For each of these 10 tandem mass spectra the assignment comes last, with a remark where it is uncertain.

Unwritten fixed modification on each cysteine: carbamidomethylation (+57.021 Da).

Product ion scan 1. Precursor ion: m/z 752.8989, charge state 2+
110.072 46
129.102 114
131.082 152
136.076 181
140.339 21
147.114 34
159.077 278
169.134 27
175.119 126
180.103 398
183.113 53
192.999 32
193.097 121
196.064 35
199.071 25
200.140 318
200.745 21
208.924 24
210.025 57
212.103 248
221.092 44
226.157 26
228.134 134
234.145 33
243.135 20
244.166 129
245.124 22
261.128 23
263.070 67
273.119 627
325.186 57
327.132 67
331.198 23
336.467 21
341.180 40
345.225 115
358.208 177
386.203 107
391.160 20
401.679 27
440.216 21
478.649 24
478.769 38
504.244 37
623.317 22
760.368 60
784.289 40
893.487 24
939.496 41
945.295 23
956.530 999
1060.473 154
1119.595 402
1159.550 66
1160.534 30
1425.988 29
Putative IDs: {"SANIYPNFRPTPK": 0.99}
Peak annotations:
y1 +K: 147.114
y2 +P: 244.166
y8: 956.530
y8^2: 478.769
y9 +Y: 1119.595
b2 +SA: 159.077
b3 +N: 273.119
b4 +I: 386.203
b7 +YPN: 760.368
y1-H2O: 129.102
a2: 131.082
a3: 245.124
a4: 358.208
int(NI-CO): 200.140
int(PN): 212.103
int(NI): 228.134
immonium Y: 136.076

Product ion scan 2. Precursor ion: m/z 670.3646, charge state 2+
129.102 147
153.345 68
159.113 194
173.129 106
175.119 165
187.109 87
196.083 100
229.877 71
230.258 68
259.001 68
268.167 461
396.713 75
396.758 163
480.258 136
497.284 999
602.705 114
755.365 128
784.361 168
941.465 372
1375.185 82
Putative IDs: {"VSVISVEEPPQR": 0.90}
Peak annotations:
y1 +R: 175.119
y4 +PPQ: 497.284
y6 +EE: 755.365
y8 +SV: 941.465
b2 +VS: 187.109
y4-NH3: 480.258
b3-H2O: 268.167
a2: 159.113

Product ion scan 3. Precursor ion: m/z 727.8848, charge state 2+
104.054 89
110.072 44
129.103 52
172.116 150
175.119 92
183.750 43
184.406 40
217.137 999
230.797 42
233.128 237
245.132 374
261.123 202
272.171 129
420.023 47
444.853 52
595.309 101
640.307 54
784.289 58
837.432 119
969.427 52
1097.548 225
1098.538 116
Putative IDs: {"MLIPYIEHWPR": 0.99}
Peak annotations:
y1 +R: 175.119
y2 +P: 272.171
y4 +HW: 595.309
y6 +IE: 837.432
y8 +PY: 1097.548
b2 +ML: 245.132
a2: 217.137
int(PY-CO): 233.128
int(PY): 261.123
int(PYIEH): 640.307
immonium M: 104.054
immonium H: 110.072

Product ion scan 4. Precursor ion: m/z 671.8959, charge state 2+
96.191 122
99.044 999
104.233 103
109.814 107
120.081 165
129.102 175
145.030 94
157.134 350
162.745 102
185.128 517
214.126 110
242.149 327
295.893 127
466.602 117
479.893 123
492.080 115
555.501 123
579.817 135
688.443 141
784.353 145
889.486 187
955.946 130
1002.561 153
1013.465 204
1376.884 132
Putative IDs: {"ALGVLSQLIWSR": 0.90}
Peak annotations:
y7: 889.486
y8 +L: 1002.561
b2 +AL: 185.128
b3 +G: 242.149
a2: 157.134

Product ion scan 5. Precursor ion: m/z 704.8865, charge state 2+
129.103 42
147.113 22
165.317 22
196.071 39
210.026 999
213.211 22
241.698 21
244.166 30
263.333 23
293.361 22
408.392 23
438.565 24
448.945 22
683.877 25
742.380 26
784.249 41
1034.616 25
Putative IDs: {"KAM(ox)PFFLEGKPK": 0.60}
Peak annotations:
y1 +K: 147.113
y2 +P: 244.166
y1-H2O: 129.103

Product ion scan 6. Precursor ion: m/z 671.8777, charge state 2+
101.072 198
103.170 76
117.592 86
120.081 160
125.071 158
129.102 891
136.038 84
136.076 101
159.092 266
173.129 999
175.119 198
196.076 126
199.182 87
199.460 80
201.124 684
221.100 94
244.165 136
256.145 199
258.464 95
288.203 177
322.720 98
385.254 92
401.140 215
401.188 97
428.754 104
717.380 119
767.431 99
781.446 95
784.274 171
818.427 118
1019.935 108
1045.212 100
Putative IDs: {"KIPWTAAASELR": 0.90}
Peak annotations:
y1 +R: 175.119
y2 +L: 288.203
y7: 717.380
y8 +T: 818.427
immonium W: 159.092

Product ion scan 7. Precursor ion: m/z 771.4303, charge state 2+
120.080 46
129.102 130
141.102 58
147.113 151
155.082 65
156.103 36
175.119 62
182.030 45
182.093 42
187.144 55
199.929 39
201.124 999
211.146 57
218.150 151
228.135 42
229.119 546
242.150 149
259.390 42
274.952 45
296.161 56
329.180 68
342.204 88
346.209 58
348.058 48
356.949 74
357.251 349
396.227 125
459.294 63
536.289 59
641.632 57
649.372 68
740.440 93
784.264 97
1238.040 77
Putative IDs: {"DIISGQELQVLQAK": 0.90}
Peak annotations:
y1 +K: 147.113
y2 +A: 218.150
y3 +Q: 346.209
y4 +L: 459.294
b2 +DI: 229.119
b3 +I: 342.204
y1-H2O: 129.102
y3-NH3: 329.180
a2: 201.124
int(QV): 228.135
int(LQ): 242.150

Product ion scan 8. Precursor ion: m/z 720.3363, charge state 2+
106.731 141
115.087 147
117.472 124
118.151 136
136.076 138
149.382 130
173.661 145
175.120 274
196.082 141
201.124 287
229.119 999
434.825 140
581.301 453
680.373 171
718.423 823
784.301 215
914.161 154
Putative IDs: {"LDASDEEVYTAAR": 0.90}
Peak annotations:
y1 +R: 175.120
y5: 581.301
y6 +V: 680.373
b2 +LD: 229.119
a2: 201.124
immonium Y: 136.076

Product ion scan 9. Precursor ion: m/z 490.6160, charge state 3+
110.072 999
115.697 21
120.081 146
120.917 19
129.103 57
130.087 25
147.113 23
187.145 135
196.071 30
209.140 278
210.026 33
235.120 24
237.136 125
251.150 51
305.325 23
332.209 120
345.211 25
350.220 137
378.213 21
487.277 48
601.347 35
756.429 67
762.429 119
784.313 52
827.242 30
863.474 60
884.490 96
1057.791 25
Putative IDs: {"HVLHVQLNRPEK": 0.99}
Peak annotations:
y1 +K: 147.113
y6: 756.429
y7 +Q: 884.490
b2 +HV: 237.136
b3 +L: 350.220
b4 +H: 487.277
y1-H2O: 129.103
y1-NH3: 130.087
b3-H2O: 332.209
a2: 209.140
int(LH): 251.150
immonium H: 110.072

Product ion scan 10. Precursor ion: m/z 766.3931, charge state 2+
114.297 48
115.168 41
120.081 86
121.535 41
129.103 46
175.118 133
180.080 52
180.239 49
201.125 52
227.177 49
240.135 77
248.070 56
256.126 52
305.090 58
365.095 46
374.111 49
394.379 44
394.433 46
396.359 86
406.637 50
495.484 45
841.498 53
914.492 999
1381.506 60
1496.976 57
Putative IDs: {"SCGSLLPELSLAER": 0.90}
Peak annotations:
y1 +R: 175.118
y8: 914.492
b2 +SC: 248.070
b3 +G: 305.090
b4-H2O: 374.111
int(SL): 201.125
int(LL): 227.177

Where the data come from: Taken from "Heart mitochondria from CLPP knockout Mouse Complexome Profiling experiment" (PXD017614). Sample origin: Mus musculus. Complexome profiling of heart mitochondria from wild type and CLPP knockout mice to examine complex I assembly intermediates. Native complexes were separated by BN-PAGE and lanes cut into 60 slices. Digested with trypsin. Which instrument? Q Exactive. Fragment peaks have been charge-reduced to 1+ wherever their charge could be determined.